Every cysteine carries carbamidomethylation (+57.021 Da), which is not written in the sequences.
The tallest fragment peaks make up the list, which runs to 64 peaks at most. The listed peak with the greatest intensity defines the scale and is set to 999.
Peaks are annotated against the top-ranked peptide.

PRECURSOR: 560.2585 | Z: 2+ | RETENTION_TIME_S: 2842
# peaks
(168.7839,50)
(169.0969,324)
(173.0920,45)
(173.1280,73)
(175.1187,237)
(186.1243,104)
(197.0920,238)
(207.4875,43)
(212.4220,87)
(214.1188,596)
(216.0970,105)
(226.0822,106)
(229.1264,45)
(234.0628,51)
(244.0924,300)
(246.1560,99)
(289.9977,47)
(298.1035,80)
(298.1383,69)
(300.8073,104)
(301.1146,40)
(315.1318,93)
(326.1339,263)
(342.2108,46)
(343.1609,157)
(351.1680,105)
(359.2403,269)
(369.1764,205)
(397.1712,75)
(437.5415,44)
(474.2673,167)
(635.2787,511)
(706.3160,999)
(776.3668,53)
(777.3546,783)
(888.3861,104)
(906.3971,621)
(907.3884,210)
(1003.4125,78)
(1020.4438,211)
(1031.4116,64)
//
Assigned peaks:
175.12	y1
706.32	y5
777.35	y6
906.40	y7
1020.44	y8
214.12	b2
343.16	b3
888.39	y7-H2O
1003.41	y8-NH3
197.09	b2-NH3
326.13	b3-NH3
397.17	b4-NH3
186.12	a2
216.10	int. NE-CO
226.08	int. NE-H2O
244.09	int. NE
315.13	int. NEA
Peptide: VNEACEELR, probability 0.99
Calculated mass: 1118.5026 Da
Precursor mass error: -0.2 ppm
Explained intensity: 64%
Bonds covered: 5 of 8
Organism: Rattus norvegicus
Order taken from the database: C5-L8

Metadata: The sample analysed here came from Rattus norvegicus. The sample: strain: Sprague-Dawley; material: liver; treatment: none (standard diet alone); dose: 0 mg/kg body weight; medium: standard diet; time: 12 weeks. Peptides were generated by digestion with trypsin. Instrument: Q Exactive; fragmentation: HCD.